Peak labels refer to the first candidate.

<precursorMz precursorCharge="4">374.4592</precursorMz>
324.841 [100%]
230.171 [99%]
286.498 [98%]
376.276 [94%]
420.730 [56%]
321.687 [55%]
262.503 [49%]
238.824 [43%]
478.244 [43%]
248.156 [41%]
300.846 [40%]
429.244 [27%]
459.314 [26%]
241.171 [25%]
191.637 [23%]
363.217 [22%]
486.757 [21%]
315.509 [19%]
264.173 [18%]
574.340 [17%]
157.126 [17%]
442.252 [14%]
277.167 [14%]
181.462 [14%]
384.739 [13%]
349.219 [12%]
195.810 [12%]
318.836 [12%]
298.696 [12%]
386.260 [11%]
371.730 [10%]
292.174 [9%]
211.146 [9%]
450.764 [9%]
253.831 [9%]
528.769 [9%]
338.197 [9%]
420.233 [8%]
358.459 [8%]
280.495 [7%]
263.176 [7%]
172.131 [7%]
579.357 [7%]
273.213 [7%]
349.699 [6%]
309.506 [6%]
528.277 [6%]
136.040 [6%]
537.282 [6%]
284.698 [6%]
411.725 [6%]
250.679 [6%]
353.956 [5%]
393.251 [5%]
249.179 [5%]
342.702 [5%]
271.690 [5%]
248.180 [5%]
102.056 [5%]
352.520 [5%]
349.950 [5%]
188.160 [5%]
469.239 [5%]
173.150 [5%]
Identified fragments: 102.056 -> imm. E | 181.462 -> b2+++ | 230.171 -> whole tag | 248.156 -> b4+++ | 263.176 -> b2-NH3++ | 271.690 -> b2++ | 286.498 -> b5+++ | 298.696 -> b3-NH3++ | 324.841 -> b6+++ | 358.459 -> p-CH4SO++++ | 363.217 -> b4-NH3++ | 371.730 -> b4++ | 376.276 -> y1 | 420.730 -> b5-NH3++ | 429.244 -> b5++ | 459.314 -> y2-CH4SO | 478.244 -> b6-NH3++ | 486.757 -> b6++ | 574.340 -> y3-CH4SO
Putative peptide: (tmt)-RRAEDDM(ox)K(tmt), probability 0.85
Elemental formula: C55[13C]8H109N17[15N]2O20S; Bond coverage: 5 of 7; Protein match: Troponin T, fast skeletal muscle (Tnnt3, Q9QZ47)

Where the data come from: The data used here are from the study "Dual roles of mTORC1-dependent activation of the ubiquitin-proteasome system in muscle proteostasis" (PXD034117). The sample was taken from Mus musculus. Experimental condition: material: skeletal muscle. Digestion enzyme: trypsin. Acquisition was done on Q Exactive HF.